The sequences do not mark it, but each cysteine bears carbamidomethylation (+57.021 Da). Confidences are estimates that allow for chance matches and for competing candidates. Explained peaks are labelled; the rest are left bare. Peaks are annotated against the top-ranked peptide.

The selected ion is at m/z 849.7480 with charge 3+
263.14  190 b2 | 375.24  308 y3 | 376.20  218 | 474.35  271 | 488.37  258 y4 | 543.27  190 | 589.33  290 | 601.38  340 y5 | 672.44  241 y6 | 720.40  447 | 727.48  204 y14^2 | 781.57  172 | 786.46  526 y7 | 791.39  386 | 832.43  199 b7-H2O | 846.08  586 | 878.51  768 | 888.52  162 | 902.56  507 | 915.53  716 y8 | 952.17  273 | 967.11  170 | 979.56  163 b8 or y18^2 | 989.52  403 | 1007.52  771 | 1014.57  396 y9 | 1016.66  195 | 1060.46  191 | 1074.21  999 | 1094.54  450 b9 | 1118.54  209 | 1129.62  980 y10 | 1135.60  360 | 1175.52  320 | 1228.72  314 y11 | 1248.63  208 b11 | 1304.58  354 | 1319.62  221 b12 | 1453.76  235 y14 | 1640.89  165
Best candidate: YVLVDEMEDPGAVDVENALIEAR
Posterior probability: 0.99
Runners-up: none
Calculated mass: 2546.2210 Da
Explained intensity: 41%
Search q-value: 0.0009
Neutral mass: 2546.222 Da
Order not fixed by the main ion series: Y1-V2, L3-D9, P10-G11, E21-R23

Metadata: Peptides were generated by digestion with trypsin. Run on Orbitrap Fusion Lumos. The fragment scans are low resolution (about ±0.5 m/z).